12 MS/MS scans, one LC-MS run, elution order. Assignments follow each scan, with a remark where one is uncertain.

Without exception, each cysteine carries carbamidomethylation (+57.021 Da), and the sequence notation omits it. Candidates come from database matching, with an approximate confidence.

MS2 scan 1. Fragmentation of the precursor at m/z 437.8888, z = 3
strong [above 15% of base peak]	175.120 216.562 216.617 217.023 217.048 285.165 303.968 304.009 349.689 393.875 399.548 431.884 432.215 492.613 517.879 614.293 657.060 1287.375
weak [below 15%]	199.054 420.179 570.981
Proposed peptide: DLRNDEHTRR
How sure: 80%
Not ruled out: something else [20%]
Labelled peaks: 399.548 = y9³⁺, 432.215 = parent-NH3³⁺, 614.293 = b5, 285.165 = y4²⁺, 349.689 = y5²⁺, 175.120 = y1, 431.884 = parent-H2O³⁺

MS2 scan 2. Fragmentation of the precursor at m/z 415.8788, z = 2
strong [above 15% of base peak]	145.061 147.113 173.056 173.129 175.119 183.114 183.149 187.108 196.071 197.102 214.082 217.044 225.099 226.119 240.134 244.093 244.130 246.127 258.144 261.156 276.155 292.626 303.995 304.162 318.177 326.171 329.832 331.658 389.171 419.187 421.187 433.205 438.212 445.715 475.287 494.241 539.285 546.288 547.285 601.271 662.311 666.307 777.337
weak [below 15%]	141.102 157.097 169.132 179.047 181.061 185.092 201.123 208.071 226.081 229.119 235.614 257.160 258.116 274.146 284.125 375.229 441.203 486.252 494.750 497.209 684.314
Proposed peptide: no peptide assigned

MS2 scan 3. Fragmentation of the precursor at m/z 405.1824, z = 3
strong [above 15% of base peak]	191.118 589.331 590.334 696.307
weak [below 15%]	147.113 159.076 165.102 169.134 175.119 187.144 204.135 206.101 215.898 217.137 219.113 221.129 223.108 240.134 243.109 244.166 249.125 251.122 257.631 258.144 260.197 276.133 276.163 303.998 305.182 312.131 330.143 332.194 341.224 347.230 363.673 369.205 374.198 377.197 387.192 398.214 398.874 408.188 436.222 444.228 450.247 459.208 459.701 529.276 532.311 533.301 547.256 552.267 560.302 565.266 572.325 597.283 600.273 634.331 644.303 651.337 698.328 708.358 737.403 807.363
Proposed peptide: unidentified

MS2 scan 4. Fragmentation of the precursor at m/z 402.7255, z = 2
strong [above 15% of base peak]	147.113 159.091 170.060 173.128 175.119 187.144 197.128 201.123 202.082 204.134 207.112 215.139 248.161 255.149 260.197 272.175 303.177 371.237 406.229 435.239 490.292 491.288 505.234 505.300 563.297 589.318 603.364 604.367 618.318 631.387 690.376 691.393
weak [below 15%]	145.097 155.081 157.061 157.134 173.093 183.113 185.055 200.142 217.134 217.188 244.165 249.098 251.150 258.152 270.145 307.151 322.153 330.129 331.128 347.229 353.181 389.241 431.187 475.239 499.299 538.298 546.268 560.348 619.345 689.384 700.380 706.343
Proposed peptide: SNITELK
How sure: 85%
Not ruled out: something else [15%]
Theoretical neutral mass: 803.4389 Da
Intensity explained: 15%
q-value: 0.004
Protein's organism: Bos taurus
Labelled peaks: 147.113 = y1, 260.197 = y2, 603.364 = y5, 202.082 = b2, 490.292 = y4, 700.380 = y6-NH3, 389.241 = y3, 185.055 = b2-NH3

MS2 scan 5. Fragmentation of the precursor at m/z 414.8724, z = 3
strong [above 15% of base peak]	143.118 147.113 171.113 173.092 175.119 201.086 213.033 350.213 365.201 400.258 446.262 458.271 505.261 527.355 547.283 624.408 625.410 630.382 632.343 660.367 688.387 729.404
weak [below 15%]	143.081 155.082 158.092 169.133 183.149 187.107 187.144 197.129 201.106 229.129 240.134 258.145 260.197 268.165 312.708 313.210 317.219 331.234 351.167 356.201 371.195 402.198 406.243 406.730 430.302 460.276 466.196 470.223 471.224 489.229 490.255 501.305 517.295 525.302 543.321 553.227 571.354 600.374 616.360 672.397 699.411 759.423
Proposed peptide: unidentified

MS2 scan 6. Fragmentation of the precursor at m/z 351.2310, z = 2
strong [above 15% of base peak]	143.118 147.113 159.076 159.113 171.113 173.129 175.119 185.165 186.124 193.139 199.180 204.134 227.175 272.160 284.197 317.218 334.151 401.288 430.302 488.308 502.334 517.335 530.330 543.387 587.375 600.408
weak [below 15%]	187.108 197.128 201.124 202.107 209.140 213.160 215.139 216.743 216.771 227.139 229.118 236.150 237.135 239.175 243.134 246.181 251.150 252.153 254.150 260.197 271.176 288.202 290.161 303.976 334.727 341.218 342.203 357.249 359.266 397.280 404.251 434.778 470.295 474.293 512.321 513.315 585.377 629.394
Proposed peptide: TGLIIGK
How sure: 85%
Not ruled out: TGLLLGK [10%]
Theoretical neutral mass: 700.4483 Da
Intensity explained: 40%
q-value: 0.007
Labelled peaks for the leading candidate: 204.134 = y2, 317.218 = y3, 600.408 = y6, 430.302 = y4, 147.113 = y1, 543.387 = y5, 159.076 = b2, 272.160 = b3, 284.197 = internal GLI, 186.124 = y2-H2O, 187.108 = y2-NH3, 254.150 = b3-H2O, 397.280 = internal GLII

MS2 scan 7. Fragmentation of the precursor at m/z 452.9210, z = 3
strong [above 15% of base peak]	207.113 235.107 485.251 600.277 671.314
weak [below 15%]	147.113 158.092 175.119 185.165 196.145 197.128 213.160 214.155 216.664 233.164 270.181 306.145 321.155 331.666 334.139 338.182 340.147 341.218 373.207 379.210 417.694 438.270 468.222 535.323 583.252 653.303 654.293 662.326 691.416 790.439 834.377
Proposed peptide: unknown
Some peaks fit a peptide that may have been co-isolated: AYADFYR, charge 2, m/z 453.21; its peaks: 175.119 = y1, 235.107 = b2, 306.145 = b3, 338.182 = y2, 485.251 = y3, 600.277 = y4, 671.314 = y5, 834.377 = y6

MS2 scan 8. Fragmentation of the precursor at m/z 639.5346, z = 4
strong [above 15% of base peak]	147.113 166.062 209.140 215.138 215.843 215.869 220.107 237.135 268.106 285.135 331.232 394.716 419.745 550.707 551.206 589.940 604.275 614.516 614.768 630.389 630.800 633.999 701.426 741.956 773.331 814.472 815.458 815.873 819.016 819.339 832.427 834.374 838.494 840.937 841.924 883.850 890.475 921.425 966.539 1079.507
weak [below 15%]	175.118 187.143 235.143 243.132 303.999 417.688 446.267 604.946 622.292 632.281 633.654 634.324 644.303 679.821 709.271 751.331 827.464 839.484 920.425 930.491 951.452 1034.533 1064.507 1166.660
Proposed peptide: not identified

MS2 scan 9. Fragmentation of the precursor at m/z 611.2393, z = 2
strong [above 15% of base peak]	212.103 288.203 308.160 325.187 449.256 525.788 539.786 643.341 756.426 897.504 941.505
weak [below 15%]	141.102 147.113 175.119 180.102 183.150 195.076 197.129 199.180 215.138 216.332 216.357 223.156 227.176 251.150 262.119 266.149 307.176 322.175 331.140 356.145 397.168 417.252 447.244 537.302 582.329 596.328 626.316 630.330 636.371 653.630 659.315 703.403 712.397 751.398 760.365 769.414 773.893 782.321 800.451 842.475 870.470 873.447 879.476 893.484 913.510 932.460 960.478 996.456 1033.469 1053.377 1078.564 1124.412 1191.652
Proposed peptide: unknown
Some peaks fit a peptide that may have been co-isolated: ILRAEESAAHLPEEIR, charge 3, m/z 612.00; its peaks: 175.119 = y1, 227.176 = b2, 288.203 = y2, 643.341 = y5, 712.397 = b6, 756.426 = y6, 870.470 = b8, 893.484 = y7, 941.505 = b9, 1078.564 = b10, 1191.652 = b11

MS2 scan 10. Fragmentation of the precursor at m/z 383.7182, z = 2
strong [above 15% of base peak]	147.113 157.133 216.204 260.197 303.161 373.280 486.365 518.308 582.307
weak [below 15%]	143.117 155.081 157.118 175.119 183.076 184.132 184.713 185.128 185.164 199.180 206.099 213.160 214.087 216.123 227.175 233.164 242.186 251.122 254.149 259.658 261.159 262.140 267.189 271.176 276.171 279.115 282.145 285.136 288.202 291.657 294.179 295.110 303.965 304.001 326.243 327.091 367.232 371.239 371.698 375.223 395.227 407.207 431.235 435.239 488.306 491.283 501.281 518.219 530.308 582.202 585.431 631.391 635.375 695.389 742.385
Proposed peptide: unassigned

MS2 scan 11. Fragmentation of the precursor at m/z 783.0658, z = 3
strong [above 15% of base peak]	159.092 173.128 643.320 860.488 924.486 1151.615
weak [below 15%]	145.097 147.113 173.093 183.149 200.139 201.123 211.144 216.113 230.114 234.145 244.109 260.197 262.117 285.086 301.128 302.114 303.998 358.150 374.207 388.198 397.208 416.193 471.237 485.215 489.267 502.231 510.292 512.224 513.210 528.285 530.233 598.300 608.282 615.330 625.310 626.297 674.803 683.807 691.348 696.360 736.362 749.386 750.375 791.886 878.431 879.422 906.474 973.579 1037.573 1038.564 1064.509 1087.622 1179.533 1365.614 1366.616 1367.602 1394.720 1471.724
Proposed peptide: no reliable match

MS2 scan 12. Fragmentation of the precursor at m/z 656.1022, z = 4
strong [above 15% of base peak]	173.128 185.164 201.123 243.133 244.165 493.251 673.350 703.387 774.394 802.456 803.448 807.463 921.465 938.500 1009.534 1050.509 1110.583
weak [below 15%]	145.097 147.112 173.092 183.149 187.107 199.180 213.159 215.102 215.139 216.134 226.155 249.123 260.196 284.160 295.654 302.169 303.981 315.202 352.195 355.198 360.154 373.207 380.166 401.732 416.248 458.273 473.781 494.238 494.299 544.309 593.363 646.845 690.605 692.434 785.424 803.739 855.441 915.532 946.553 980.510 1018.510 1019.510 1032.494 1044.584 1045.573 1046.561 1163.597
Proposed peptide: no reliable match
Some peaks fit a peptide that may have been co-isolated: TVTAMDVVYALK, charge 2, m/z 655.86; its peaks: 147.112 = y1, 201.123 = b2, 260.196 = y2, 302.169 = b3, 373.207 = b4, 494.299 = y4, 593.363 = y5, 692.434 = y6, 807.463 = y7, 938.500 = y8, 1009.534 = y9, 1110.583 = y10

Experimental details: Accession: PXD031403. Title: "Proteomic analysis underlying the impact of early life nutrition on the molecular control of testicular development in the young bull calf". The sample material stems from Bos taurus. Experimental condition: material: testes parenchyma. Protease used: trypsin. The instrument was Q Exactive, and the fragmentation method was HCD.